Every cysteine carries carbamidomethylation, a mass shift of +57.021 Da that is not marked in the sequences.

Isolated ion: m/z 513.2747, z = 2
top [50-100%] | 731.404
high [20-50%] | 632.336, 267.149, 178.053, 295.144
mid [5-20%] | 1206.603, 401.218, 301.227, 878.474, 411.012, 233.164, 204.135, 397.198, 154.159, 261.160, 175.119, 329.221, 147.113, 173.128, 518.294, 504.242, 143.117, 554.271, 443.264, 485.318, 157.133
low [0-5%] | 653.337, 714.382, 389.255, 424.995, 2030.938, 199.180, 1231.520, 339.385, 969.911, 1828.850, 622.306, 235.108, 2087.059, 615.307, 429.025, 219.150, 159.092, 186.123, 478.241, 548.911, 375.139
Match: FFVNETIR
P(correct): 99%
PTMs: none
Molecular formula: C48H72N12O13
Monoisotopic mass: 1024.5342 Da
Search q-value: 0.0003
From protein: GTPase Era (era, A0A1M5UDU2)
Species: Flavobacterium johnsoniae
Measured neutral mass: 1024.535 Da
Order taken from the database: T6-I7
Peak assignments: y1 at 175.119 | y3 at 389.255 | y4 at 518.294 | y5 at 632.336 | y6 at 731.404 | y7 at 878.474 | b2 at 295.144 | y5-NH3 at 615.307 | y6-NH3 at 714.382 | a2 at 267.149

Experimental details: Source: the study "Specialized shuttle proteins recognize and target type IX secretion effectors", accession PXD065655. Sample from Flavobacterium johnsoniae. Recorded for this sample: strain: CJ1827 (streptomycin-resistant derivative of ATCC 17061); material: cell lysate; medium: Casitone Yeast Extract (CYE); extract: anti-GFP co-immunoprecipitation after DSSO cross-linking. Protein cleavage by trypsin. Run on Q Exactive Plus. Fragment m/z values are singly charged equivalents where a charge could be assigned, and as recorded otherwise.